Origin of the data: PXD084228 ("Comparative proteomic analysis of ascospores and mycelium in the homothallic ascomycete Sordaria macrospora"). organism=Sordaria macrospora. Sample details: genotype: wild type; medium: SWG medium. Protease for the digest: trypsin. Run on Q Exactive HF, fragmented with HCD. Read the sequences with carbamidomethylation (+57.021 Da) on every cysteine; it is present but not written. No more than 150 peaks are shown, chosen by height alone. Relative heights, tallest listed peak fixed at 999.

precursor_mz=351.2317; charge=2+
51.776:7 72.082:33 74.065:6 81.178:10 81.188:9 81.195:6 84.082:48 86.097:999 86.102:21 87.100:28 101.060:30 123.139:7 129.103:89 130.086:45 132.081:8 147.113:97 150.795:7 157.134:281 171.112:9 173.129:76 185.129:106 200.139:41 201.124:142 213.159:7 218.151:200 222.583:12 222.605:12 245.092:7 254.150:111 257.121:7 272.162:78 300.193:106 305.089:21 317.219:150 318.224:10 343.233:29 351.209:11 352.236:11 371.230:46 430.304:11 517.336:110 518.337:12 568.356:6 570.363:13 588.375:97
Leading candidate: LASIVAK [0.99]
Elemental formula: C32H60N8O9; Monoisotopic mass: 700.4483 Da; Mass error: +0.7 ppm; Share of listed intensity explained: 90%; From protein: 60S ribosomal protein L16 (SMACR_03924, A0A8S9A469); Protein positions: 20-26; Neutral mass: 700.449 Da
Ions assigned:
m/z 72.082: immonium V
m/z 84.082: immonium K-NH3
m/z 86.097: immonium L/I
m/z 87.100: immonium L/I M+1
m/z 129.103: y1-H2O
m/z 130.086: y1-NH3
m/z 147.113: y1
m/z 157.134: a2
m/z 171.112: int. VA
m/z 185.129: b2
m/z 200.139: y2-H2O
m/z 201.124: y2-NH3
m/z 213.159: int. IV
m/z 218.151: y2
m/z 254.150: b3-H2O
m/z 272.162: b3
m/z 300.193: y3-NH3
m/z 317.219: y3
m/z 318.224: y3 M+1
m/z 371.230: int. ASIV
m/z 430.304: y4
m/z 517.336: y5
m/z 518.337: y5 M+1
m/z 570.363: y6-H2O
m/z 588.375: y6